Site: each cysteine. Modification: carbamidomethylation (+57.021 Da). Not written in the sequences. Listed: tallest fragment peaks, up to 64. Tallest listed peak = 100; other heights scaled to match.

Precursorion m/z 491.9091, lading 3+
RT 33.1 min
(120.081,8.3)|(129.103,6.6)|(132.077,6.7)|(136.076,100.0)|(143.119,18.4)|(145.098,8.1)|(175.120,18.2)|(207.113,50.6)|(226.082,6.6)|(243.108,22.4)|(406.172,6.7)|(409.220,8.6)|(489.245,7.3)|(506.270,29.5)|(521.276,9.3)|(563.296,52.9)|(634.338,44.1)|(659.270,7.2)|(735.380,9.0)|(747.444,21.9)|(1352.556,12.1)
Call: unidentified

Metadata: Digestion: trypsin. How were the ions fragmented? By HCD.